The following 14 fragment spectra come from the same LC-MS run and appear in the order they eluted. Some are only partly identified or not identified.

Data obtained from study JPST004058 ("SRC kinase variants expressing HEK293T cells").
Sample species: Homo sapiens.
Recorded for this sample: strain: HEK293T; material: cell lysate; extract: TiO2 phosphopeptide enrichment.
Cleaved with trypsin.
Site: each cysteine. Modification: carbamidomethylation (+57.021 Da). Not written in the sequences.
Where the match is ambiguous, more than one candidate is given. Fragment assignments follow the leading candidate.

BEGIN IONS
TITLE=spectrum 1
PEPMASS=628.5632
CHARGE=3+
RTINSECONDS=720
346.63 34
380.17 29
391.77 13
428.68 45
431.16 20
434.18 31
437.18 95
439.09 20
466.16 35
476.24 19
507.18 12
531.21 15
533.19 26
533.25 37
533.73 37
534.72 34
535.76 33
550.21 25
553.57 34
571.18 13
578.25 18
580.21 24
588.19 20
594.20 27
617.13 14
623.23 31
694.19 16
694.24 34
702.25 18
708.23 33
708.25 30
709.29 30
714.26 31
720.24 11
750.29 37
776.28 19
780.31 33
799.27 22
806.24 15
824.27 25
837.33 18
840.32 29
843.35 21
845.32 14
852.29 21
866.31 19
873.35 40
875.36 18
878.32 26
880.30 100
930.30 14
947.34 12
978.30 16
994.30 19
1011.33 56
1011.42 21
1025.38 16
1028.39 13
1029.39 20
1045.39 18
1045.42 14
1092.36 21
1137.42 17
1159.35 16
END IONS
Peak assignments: [(476.24, "y5+"), (873.35, "y8+ +PY(+79.97)G"), (437.18, "y8++"), (1045.39, "y10+ +GD"), (840.32, "y17++"), (594.20, "b7+"), (708.25, "b8+ +N"), (1011.33, "b11+ +MGD"), (1028.39, "y10-NH3+"), (580.21, "y11-NH3++"), (994.30, "b11-NH3+")]
Sequence: M(+15.99)GGGGAM(+15.99)NMGDPY(+79.97)GSGGQK, probability 0.45; alternatively MGGGGAM(+15.99)NM(+15.99)GDPY(+79.97)GSGGQK, probability 0.40; alternatively M(+15.99)GGGGAMNM(+15.99)GDPY(+79.97)GSGGQK, probability 0.05

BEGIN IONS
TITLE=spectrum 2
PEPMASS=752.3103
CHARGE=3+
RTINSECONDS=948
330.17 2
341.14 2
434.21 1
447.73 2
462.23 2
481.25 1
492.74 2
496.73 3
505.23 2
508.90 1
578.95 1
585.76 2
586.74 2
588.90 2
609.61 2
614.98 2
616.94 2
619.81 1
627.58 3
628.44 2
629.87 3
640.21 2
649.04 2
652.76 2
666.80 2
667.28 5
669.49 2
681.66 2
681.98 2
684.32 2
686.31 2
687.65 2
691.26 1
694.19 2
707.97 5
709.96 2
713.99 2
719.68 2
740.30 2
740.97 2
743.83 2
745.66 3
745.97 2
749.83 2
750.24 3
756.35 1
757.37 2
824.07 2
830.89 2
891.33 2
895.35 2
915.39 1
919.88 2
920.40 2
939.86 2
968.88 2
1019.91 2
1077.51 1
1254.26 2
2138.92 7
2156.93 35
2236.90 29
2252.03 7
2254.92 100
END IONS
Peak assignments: [(666.80, "y12++"), (919.88, "y16++"), (1019.91, "y18++ +LS"), (330.17, "b3+ +ESL"), (756.35, "b7+"), (968.88, "b17++"), (505.23, "b10-H3PO4++"), (652.76, "b12-H3PO4++"), (891.33, "b16-H2O++"), (2254.92, "parent+")]
Sequence: ESLSTHTS(+79.97)PSQS(+79.97)PNSVHGSR, probability 0.35; alternatively ESLS(+79.97)THTSPSQS(+79.97)PNSVHGSR, probability 0.15; alternatively ESLSTHTS(+79.97)PSQSPNS(+79.97)VHGSR, probability 0.10

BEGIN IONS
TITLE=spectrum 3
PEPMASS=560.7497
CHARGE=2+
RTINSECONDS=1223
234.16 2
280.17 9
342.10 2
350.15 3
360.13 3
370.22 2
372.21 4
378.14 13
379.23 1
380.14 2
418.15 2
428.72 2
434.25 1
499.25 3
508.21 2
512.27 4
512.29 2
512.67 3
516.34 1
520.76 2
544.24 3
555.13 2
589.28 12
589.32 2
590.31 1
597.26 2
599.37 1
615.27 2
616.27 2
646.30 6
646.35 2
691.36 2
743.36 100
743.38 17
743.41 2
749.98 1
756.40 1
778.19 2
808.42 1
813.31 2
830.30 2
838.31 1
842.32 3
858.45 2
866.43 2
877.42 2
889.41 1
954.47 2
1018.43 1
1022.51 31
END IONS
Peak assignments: [(589.28, "y5+"), (646.30, "y6+ +G"), (743.36, "y7+ +P"), (428.72, "y8++ +L"), (378.14, "b3+ +S(+79.97)PL"), (280.17, "b3-H3PO4+"), (350.15, "a3+")]
Sequence: S(+79.97)PLPGPSEEK, probability 0.90

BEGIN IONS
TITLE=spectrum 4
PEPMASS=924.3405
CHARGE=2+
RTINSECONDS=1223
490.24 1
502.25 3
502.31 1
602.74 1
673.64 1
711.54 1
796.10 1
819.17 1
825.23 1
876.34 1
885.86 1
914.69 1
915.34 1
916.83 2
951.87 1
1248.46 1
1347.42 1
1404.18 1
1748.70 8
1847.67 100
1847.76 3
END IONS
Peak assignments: [(502.25, "y4+"), (490.24, "b4+"), (1248.46, "b10-H3PO4+"), (915.34, "parent-H2O++"), (1847.67, "parent+")]
Sequence: RFGEY(+79.97)NSNMS(+79.97)PEEK, probability 0.30; alternatively RFGEYNS(+79.97)NMS(+79.97)PEEK, probability 0.20; alternatively RFGEY(+79.97)NS(+79.97)NMSPEEK, probability 0.10

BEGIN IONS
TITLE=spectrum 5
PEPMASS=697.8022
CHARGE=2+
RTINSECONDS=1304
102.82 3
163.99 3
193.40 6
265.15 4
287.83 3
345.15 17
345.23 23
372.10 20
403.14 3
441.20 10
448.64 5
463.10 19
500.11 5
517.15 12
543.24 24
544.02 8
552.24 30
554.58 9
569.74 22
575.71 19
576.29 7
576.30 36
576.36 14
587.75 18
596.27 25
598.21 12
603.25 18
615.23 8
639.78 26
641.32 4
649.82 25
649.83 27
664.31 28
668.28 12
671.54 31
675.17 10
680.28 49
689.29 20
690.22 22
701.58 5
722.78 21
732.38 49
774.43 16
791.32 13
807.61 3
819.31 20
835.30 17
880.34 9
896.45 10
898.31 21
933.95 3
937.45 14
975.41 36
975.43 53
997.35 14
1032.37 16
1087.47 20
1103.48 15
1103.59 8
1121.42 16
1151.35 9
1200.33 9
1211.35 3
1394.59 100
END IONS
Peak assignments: [(576.30, "y6+"), (732.38, "y8+ +GV"), (975.41, "y9+ +Y(+79.97)"), (1103.48, "y10+ +Q"), (552.24, "y10++"), (819.31, "b7+"), (543.24, "y10-H2O++"), (1032.37, "b10-H2O+"), (689.29, "parent-NH3++"), (1394.59, "parent+")]
Sequence: GFSQY(+79.97)GVSGSPTK, probability 0.90

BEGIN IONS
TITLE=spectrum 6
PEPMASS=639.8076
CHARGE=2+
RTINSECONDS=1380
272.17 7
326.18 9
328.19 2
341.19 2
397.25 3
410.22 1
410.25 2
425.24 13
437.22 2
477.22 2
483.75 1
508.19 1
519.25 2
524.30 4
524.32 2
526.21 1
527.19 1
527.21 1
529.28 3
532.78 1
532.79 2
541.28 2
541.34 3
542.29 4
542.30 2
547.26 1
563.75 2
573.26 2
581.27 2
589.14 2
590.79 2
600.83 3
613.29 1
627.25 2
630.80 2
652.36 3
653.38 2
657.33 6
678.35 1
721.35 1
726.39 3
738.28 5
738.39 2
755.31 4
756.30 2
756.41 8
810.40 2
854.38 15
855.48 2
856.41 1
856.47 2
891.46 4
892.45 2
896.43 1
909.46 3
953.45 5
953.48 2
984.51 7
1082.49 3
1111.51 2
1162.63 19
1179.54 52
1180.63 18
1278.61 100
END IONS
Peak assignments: [(272.17, "y2+ +PR"), (526.21, "y4+ +SS(+79.97)"), (627.25, "y5+ +T"), (755.31, "y6+ +Q"), (854.38, "y7+ +V"), (953.45, "y8+ +V"), (477.22, "y8++"), (1082.49, "y9+ +E"), (1179.54, "y10+ +P"), (326.18, "b3+ +VPE"), (425.24, "b4+ +V"), (524.30, "b5+ +V"), (652.36, "b6+ +Q"), (341.19, "y3-H3PO4+"), (508.19, "y4-H2O+"), (529.28, "y5-H3PO4+"), (657.33, "y6-H3PO4+"), (738.28, "y6-NH3+"), (756.41, "y7-H3PO4+"), (855.48, "y8-H3PO4+"), (984.51, "y9-H3PO4+"), (541.28, "y10-H3PO4++"), (581.27, "y10-H2O++"), (909.46, "b9-H3PO4+"), (397.25, "a4+"), (630.80, "parent-H2O++"), (1278.61, "parent+"), (328.19, "internal EVV")]
Sequence: VPEVVQTSS(+79.97)PR, probability 0.90; alternatively VPEVVQTS(+79.97)SPR, probability 0.05

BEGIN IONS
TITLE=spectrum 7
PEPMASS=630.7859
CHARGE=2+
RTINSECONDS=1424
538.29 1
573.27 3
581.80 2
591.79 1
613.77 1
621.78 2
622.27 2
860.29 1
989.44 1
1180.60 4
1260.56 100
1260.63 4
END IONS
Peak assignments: [(989.44, "y7+"), (573.27, "y8++ +R"), (860.29, "b6+"), (581.80, "parent-H3PO4++"), (621.78, "parent-H2O++"), (622.27, "parent-NH3++"), (1260.56, "parent+")]
Sequence: DREY(+79.97)TDIIR, probability 0.85; alternatively DREYT(+79.97)DIIR, probability 0.05

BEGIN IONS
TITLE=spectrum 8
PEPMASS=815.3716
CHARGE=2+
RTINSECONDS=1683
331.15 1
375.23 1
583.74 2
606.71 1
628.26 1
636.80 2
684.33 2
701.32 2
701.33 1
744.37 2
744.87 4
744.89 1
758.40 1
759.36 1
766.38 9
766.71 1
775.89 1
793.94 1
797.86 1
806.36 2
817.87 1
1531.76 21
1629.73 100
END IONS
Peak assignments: [(375.23, "y3+ +LDK"), (636.80, "y11++"), (701.32, "y12++ +E"), (628.26, "b11++"), (583.74, "b10-H2O++"), (766.38, "parent-H3PO4++"), (806.36, "parent-H2O++"), (1629.73, "parent+")]
Sequence: DLESTSRDS(+79.97)LALDK, probability 0.20; alternatively DLESTS(+79.97)RDSLALDK, probability 0.15; alternatively DLES(+79.97)TSRDSLALDK, probability 0.15; alternatively DLEST(+79.97)SRDSLALDK, probability 0.05

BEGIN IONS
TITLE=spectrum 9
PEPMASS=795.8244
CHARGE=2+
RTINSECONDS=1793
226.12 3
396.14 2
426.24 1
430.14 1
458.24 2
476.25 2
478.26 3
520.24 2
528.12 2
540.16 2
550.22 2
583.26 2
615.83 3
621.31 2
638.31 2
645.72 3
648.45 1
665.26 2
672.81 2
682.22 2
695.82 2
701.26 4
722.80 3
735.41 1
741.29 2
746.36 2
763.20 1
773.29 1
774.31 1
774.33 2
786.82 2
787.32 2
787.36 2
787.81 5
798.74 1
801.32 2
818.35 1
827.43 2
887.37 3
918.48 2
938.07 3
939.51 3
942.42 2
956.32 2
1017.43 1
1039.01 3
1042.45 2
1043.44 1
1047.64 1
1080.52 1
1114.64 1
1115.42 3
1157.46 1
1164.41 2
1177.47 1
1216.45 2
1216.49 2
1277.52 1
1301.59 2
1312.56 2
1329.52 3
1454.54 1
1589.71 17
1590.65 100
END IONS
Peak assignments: [(1115.42, "y9+"), (1216.45, "y10+ +T"), (476.25, "b4+"), (818.35, "b6+ +Y(+79.97)V"), (1042.45, "b8+ +SH"), (1157.46, "b9+ +D"), (1329.52, "b11+ +GD"), (665.26, "b11++"), (458.24, "b4-H2O+"), (701.26, "b5-H2O+"), (801.32, "b6-NH3+"), (887.37, "b7-H2O+"), (786.82, "parent-H2O++"), (787.32, "parent-NH3++"), (1590.65, "parent+")]
Sequence: FNLTY(+79.97)VSHDGDDK, probability 0.90

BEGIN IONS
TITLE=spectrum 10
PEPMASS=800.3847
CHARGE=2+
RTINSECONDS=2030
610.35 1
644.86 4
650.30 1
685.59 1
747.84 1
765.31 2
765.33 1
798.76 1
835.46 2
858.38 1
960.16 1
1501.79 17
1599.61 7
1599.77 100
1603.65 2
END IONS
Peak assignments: [(765.33, "b7+"), (1599.77, "parent+")]
Sequence: LGSESQYS(+79.97)PTPLLK, probability 0.35; alternatively LGSESQYSPT(+79.97)PLLK, probability 0.20

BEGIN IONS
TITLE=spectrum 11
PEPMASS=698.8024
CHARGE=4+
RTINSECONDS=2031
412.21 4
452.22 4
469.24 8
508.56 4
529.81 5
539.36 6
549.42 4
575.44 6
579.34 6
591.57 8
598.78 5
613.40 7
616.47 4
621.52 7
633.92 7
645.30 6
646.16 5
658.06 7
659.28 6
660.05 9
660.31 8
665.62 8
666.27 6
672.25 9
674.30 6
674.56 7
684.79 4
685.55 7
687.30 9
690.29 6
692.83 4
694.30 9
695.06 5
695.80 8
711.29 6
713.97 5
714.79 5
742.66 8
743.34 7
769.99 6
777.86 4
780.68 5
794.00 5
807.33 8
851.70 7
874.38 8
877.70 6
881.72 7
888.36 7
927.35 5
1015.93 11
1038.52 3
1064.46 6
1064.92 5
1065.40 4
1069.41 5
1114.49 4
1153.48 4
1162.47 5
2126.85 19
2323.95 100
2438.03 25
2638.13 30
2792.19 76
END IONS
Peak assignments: [(674.30, "y11++"), (633.92, "y15+++"), (672.25, "y16+++ +D"), (2323.95, "y19+ +PVL"), (1162.47, "y19++"), (2438.03, "y20+ +N"), (2638.13, "y22+ +SL"), (469.24, "b5+"), (780.68, "b21+++"), (1153.48, "y19-H2O++"), (452.22, "b5-NH3+"), (714.79, "b13-NH3++"), (694.30, "parent-H2O++++"), (2792.19, "parent+")]
Sequence: GPSLNPVLDY(+79.97)DHGSRSQESGYYDR, probability 0.50; alternatively GPSLNPVLDYDHGSRSQESGY(+79.97)YDR, probability 0.20; alternatively GPSLNPVLDYDHGSRSQESGYY(+79.97)DR, probability 0.20

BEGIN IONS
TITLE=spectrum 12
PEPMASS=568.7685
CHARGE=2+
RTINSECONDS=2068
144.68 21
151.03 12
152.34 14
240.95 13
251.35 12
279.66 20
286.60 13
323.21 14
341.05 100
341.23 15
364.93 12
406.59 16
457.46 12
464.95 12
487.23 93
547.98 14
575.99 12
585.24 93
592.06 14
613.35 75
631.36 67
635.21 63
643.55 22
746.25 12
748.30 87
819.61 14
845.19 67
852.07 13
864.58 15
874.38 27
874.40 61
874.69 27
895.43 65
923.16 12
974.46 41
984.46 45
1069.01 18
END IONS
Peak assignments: [(631.36, "y5+"), (874.40, "y6+ +Y(+79.97)"), (487.23, "y7++ +V"), (635.21, "b4+"), (748.30, "b5+ +L"), (613.35, "y5-H2O+")]
Sequence: YVY(+79.97)ELLEK, probability 0.99

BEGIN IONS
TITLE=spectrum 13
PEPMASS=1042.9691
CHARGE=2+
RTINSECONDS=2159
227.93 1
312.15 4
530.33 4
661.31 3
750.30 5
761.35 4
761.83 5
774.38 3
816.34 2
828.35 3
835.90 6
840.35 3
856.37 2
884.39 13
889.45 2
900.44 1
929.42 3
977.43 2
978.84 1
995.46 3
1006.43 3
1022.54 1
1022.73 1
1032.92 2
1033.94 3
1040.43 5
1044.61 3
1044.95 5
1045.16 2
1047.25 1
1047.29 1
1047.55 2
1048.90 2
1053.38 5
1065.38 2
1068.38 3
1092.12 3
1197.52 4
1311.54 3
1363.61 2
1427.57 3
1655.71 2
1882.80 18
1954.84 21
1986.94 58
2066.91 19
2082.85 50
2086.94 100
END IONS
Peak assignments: [(774.38, "y7+"), (1311.54, "b11+"), (884.39, "b15++"), (1882.80, "b16+ +D"), (977.43, "b17++ +A"), (312.15, "b3-H2O+"), (761.83, "b13-NH3++")]
Sequence: VETVKS(+79.97)DNKDDDIDIDAI, probability 0.40; alternatively VET(+79.97)VKSDNKDDDIDIDAI, probability 0.15

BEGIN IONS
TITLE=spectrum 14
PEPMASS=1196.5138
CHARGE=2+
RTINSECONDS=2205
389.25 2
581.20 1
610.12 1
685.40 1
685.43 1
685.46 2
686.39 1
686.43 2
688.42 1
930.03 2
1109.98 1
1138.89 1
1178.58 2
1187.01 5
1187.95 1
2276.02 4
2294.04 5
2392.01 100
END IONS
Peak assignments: [(389.25, "y3+ +LTR"), (685.40, "y6+ +PAQ"), (2392.01, "parent+")]
Sequence: SSSLGSYDDEQEDLT(+79.97)PAQLTR, probability 0.15; alternatively S(+79.97)SSLGSYDDEQEDLTPAQLTR, probability 0.10; alternatively SSS(+79.97)LGSYDDEQEDLTPAQLTR, probability 0.10; alternatively SS(+79.97)SLGSYDDEQEDLTPAQLTR, probability 0.10